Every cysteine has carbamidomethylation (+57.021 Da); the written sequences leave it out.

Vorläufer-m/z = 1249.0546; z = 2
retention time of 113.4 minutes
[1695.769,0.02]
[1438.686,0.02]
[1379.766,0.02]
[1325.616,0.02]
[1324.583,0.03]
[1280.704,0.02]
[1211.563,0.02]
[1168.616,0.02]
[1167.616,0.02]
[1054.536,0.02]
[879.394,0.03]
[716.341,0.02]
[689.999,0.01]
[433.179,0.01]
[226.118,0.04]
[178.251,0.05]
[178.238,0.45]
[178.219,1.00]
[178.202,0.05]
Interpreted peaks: 226.118 (b3+), 716.341 (y5+), 879.394 (y6+), 1324.583 (y10+), 1695.769 (y13+)
Proposed peptides:
- GPAICSSEEELNSMIYSYQYR (prob. 0.90)
Modifications: only the fixed ones; Elemental formula: C107H161N27O38S2; Calculated mass: 2496.0937 Da; Error: +0.4 ppm; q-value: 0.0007

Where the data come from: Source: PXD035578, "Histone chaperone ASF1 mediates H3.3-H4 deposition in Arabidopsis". The sample derives from Arabidopsis thaliana. The sample: strain: Col-0; method: IP-MS, 140 min gradient, Orbitrap. The protein sample was treated with trypsin for digestion. Fragmented by HCD.